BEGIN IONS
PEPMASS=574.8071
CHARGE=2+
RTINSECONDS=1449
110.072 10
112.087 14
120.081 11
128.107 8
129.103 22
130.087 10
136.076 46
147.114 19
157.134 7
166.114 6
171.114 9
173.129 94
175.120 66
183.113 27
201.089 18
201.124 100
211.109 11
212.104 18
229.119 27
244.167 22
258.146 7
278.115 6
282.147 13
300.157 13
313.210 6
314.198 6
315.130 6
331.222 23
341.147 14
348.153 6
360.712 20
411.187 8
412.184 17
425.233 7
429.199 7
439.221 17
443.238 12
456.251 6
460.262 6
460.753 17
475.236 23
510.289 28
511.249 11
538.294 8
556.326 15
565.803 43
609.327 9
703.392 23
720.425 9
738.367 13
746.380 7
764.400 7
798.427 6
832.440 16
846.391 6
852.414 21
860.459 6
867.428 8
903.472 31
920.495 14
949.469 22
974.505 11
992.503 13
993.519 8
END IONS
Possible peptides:
* EVAEFIERR (0.99)
PTMs: none; Formula: C50H81N15O16; Share of listed intensity explained: 52%; Backbone bonds with an ion: 7 of 8; Observed mass: 1147.600 Da; Order taken from the database: F5-I6
What each peak is:
ion	m/z
y1+	175.120
y2+	331.222
y3+	460.262
y5+	720.425
y5++	360.712
y6++	425.233
y7+	920.495
y7++	460.753
y8++	510.289
b2+	229.119
b3+	300.157
b4+	429.199
b8+	974.505
y2-H2O+	313.210
y2-NH3+	314.198
y3-NH3+	443.238
y4-NH3+	556.326
y5-NH3+	703.392
y6-NH3+	832.440
y7-NH3+	903.472
b2-H2O+	211.109
b3-H2O+	282.147
b4-H2O+	411.187
a2+	201.124
p-H2O++	565.803
internal VA	171.114
internal AE	201.089
imm R-NH3	112.087
imm F	120.081

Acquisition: The proteins underwent trypsin digestion. Fragmentation by HCD.